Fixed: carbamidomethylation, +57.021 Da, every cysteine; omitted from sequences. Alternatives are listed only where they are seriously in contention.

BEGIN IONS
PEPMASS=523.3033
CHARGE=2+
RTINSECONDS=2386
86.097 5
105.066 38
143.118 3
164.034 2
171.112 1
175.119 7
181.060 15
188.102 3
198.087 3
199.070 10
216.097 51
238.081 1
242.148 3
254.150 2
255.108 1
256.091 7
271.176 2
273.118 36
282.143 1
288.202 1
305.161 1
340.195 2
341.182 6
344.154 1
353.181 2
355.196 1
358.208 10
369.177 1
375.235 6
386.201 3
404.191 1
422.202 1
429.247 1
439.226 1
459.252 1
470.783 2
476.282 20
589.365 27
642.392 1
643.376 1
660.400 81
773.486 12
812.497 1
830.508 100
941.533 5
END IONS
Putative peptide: SQGIALTSLR
How sure: secure
Mods: none
Molecular formula: C44H80N14O15
Theoretical neutral mass: 1044.5928 Da
Precursor mass error: -0.7 ppm
Cleavages seen: 8 of 9
Species: Sordaria macrospora
Annotated peaks:
86.097,Imm-L/I
143.118,internal GI-CO
171.112,internal GI
175.119,y(1)
188.102,a(2)
198.087,b(2)-H2O
199.070,b(2)-NH3
216.097,b(2)
242.148,internal GIA
255.108,b(3)-H2O
256.091,b(3)-NH3
271.176,y(2)-NH3
273.118,b(3)
288.202,y(2)
358.208,y(3)-NH3
369.177,b(4)-NH3
375.235,y(3)
386.201,b(4)
439.226,b(5)-H2O
459.252,y(4)-NH3
470.783,y(9)-H2O^2+
476.282,y(4)
589.365,y(5)
642.392,y(6)-H2O
643.376,y(6)-NH3
660.400,y(6)
773.486,y(7)
812.497,y(8)-H2O
830.508,y(8)
941.533,y(9)-NH3

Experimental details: The sample originates from Sordaria macrospora. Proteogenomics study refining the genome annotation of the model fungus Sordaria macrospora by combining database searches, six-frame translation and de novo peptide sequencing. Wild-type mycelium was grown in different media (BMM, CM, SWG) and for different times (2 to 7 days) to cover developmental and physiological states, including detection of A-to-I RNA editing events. Recorded for this sample: strain: R19027 (wild type); genotype: wild type; genome: PRJNA391581; material: mycelium; time: 7 days; medium: BMM liquid medium; method: trypsin digestion, pH 8. Proteolysis: trypsin.